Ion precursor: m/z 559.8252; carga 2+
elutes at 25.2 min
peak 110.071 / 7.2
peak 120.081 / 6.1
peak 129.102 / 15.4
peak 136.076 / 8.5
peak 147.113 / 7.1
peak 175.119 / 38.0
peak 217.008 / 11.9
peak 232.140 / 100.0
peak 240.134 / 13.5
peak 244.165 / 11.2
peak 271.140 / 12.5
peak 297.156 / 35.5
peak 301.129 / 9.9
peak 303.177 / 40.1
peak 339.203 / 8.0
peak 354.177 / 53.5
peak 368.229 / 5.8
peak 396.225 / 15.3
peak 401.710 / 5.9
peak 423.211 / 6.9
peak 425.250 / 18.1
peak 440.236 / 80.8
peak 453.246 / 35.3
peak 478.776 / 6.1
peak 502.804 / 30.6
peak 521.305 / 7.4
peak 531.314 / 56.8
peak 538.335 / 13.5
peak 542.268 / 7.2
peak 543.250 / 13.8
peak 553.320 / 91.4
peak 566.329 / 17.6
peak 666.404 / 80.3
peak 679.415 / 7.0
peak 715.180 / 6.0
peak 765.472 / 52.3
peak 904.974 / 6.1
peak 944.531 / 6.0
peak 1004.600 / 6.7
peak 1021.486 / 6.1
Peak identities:
y1 175.119
y2 303.177
y3 440.236
y4 553.320
y5 666.404
y6 765.472
b2 354.177
b3 453.246
b4 566.329
b5 679.415
b7 944.531
y3-NH3 423.211
a3 425.250
a4 538.335
H immonium 110.071
Candidates:
  (pyro)-QK(gg)VILHQR: almost certain, 99%
Elemental formula: C49H83N17O13
Precursor error: +0.2 ppm
Matched intensity: 57%
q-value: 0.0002
Species: Phaffia rhodozyma
Neutral mass: 1117.636 Da
Order not fixed by the main ion series: Q1-K2

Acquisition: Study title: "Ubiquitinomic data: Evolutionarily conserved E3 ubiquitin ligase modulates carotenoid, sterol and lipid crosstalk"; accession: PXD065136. Biological source: Phaffia rhodozyma. Experimental condition: strain: CBS 6938; genotype: wild type; material: cells; time: 12 h culture; extract: K-ε-GG ubiquitin remnant peptide enrichment. The digest was prepared with trypsin. Setup: Q Exactive HF-X, HCD.